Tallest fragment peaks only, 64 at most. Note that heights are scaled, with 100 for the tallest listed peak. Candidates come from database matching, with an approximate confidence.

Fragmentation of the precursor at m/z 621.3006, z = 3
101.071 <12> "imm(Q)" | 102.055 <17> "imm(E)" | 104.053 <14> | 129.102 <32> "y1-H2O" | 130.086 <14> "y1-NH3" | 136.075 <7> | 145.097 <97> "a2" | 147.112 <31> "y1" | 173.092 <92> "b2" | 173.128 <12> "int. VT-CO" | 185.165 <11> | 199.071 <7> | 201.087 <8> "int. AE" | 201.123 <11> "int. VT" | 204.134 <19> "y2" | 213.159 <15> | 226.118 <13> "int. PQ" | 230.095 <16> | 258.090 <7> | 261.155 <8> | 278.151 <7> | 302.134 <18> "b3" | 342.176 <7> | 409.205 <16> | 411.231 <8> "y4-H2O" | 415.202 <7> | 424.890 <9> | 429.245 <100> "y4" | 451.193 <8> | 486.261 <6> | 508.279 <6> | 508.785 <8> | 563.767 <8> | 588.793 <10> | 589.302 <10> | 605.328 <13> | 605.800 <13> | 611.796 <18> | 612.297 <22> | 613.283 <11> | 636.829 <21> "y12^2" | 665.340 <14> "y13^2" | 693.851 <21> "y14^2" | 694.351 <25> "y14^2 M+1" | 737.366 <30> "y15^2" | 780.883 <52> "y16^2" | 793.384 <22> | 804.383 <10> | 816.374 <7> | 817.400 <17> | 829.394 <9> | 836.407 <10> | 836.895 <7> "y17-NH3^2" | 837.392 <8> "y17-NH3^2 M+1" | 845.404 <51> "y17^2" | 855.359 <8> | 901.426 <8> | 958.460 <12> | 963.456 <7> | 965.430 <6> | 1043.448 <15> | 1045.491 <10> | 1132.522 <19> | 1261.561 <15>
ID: TAESSGGPSTSRVTDPQGK
Probability correct: 99%
Modified residues: none
Chemical formula: C74H124N24O32
Calculated monoisotopic mass: 1860.8813 Da
Precursor mass error: -0.7 ppm
Explained intensity: 62%
Bonds covered: 9 of 18
Protein match: General transcription and DNA repair factor IIH helicase/translocase subunit XPB (ERCC3, P19447)
Taxon: Homo sapiens
Order taken from the database: T1-A2, P8-D15, P16-Q17

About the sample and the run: The sample was sourced from Homo sapiens. The proteins underwent trypsin digestion. Fragmentation type: HCD.